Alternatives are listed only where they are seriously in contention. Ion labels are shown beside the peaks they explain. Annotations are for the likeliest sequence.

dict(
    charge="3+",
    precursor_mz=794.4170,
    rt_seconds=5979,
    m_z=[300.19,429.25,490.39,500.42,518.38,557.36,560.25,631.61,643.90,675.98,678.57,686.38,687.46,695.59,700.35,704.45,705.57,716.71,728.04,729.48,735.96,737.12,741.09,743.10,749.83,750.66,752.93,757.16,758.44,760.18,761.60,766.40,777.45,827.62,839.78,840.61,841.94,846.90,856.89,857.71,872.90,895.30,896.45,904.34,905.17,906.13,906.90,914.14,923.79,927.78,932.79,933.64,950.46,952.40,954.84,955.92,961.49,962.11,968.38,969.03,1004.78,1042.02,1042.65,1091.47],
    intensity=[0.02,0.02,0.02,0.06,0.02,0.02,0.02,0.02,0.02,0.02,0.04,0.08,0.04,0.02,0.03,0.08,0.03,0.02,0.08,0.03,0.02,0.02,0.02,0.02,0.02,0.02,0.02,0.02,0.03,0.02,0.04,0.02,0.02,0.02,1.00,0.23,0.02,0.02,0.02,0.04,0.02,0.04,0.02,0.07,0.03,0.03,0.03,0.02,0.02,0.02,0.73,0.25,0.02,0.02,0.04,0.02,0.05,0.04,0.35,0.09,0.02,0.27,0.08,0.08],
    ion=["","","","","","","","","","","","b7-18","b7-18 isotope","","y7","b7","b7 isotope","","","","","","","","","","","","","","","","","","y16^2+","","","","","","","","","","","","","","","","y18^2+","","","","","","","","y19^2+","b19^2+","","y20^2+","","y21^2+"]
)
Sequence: TVVFAGEPPAEFAEVHGVVQAAR
Assignment confidence: 90%
PTMs: none
Molecular formula: C108H165N29O32
Error: +4.9 ppm
Bond coverage: 7 of 22
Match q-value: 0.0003
Neutral mass: 2380.229 Da

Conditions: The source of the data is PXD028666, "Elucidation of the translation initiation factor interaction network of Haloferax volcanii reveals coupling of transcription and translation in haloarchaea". The sample is from Haloferax volcanii. Sample conditions: material: cytoplasmic extract, nickel affinity eluate; extract: His6-tag co-affinity isolation, tryptic digest. Enzyme used for proteolysis: trypsin. The mass spectrometer used was LTQ Orbitrap Velos, with CID as the fragmentation method. Fragments were measured at unit resolution, so match them within 0.5 m/z.